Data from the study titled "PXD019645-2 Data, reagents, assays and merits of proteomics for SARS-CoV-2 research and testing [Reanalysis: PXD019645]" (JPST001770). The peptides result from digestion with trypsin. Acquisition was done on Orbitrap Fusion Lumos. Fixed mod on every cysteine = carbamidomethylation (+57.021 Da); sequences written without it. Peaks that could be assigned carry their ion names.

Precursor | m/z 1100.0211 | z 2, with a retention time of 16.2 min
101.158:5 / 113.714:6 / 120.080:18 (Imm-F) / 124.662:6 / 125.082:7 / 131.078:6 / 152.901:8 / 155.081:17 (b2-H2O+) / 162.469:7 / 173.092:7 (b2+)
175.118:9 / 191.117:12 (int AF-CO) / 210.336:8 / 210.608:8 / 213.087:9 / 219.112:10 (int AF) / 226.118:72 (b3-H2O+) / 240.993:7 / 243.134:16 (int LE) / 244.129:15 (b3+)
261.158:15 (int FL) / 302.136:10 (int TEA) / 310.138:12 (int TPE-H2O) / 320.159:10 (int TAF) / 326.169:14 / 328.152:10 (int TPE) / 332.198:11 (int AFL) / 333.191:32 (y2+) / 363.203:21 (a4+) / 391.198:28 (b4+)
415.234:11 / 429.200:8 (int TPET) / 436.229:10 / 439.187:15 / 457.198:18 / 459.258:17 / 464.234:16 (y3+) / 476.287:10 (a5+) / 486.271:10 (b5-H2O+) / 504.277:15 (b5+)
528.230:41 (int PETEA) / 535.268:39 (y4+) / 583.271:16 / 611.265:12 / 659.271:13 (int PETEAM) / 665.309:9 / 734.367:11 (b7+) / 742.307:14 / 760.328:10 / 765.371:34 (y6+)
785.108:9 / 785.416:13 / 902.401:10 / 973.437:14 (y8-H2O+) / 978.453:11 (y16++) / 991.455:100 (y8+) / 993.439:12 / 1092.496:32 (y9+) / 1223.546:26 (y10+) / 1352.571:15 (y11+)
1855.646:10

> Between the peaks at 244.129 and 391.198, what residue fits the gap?
The distance between the peaks is 147.069, which fits the residue mass of phenylalanine (F), 147.068.

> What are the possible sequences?
1. ATAFLETLEMTPETEAMWK: 0.99

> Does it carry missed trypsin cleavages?
None were missed.

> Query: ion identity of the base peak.
mz=991.455; ion=y8+; description=the last 8 residues (PETEAMWK), charge 1+

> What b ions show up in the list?
b2, b3, b4, b5 and b7.

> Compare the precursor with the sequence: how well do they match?
Theoretical m/z = 1100.0210, thus error = 0.0 ppm.